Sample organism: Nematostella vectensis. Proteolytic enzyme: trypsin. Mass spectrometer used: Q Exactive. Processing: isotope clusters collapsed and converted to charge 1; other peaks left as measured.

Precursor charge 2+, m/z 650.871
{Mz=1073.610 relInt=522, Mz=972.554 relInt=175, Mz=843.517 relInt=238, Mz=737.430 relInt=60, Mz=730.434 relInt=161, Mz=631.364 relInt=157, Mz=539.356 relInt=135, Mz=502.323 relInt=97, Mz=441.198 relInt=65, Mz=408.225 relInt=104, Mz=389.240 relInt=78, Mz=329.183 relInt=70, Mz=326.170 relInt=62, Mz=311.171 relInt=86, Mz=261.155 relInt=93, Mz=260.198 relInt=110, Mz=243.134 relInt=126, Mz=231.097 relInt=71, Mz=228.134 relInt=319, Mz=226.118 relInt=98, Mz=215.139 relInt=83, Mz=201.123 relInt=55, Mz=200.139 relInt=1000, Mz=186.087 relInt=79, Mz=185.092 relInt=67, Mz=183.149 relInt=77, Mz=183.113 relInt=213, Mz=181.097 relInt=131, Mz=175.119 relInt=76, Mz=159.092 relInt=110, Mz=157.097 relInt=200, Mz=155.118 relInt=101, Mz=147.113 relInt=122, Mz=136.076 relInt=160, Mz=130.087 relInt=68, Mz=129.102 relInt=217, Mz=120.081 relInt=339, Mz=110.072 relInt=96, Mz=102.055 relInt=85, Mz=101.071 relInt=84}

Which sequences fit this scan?
NLTELVELELK (near certain)

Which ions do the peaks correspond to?
102.055  immonium E
129.102  y1-18
130.087  y1-17
147.113  y1
200.139  a2
215.139  int(LT)
228.134  b2
231.097  int(TE)
243.134  int(EL)
260.198  y2
311.171  b3-18
329.183  b3
389.240  y3
441.198  b4-17
502.323  y4
631.364  y5
730.434  y6
843.517  y7
972.554  y8
1073.610  y9

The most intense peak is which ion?
m/z 200.139 is assigned as a2, that is, the first 2 residues (NL), charge 1+, minus CO.